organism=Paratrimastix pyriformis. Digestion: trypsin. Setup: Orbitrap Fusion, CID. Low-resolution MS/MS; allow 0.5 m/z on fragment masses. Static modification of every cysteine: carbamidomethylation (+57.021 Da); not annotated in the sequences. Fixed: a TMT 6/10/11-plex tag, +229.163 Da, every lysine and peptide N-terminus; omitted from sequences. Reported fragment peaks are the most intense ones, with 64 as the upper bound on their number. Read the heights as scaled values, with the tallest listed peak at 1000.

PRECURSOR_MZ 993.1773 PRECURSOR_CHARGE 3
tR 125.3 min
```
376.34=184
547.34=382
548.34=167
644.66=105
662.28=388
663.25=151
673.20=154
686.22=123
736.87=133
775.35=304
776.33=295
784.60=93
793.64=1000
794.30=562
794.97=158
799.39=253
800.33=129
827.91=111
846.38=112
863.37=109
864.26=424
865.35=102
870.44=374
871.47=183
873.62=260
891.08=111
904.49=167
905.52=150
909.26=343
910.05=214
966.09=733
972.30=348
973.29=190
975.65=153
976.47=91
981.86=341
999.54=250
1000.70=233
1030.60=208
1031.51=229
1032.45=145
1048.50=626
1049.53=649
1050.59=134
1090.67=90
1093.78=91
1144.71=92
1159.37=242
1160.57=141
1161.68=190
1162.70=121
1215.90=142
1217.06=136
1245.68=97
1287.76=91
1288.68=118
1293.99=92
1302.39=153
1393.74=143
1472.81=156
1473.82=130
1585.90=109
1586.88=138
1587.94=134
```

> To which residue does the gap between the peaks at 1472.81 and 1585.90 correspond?
The difference is 113.09, which corresponds to leucine or isoleucine (L/I), residue mass 113.08.

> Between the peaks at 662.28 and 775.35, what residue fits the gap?
Measured gap 113.07 versus residue mass 113.08: a match to leucine or isoleucine (L/I).

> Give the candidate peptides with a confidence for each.
1. VQTQLAECQGQLCALGSELDGNK (confident, 99%)

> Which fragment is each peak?
| m/z | ion |
|---|---|
| 376.34 | y1 |
| 547.34 | y3 |
| 548.34 | y3 isotope |
| 662.28 | y4 |
| 663.25 | y4 isotope |
| 686.22 | b4 |
| 736.87 | b11 2+ |
| 775.35 | y5 |
| 793.64 | b12 2+ |
| 799.39 | b5 |
| 800.33 | b5 isotope |
| 846.38 | y14 2+ |
| 864.26 | b13-H2O 2+ |
| 870.44 | b6 |
| 871.47 | b6 isotope |
| 873.62 | b13 2+ |
| 904.49 | y6 |
| 909.26 | b14 2+ |
| 999.54 | b7 |
| 1031.51 | y8-NH3 |
| 1032.45 | y8-NH3 isotope |
| 1048.50 | y8 |
| 1161.68 | y9 |
| 1162.70 | y9 isotope |
| 1215.90 | b20 2+ |
| 1472.81 | b11 |
| 1473.82 | b11 isotope |
| 1585.90 | b12 |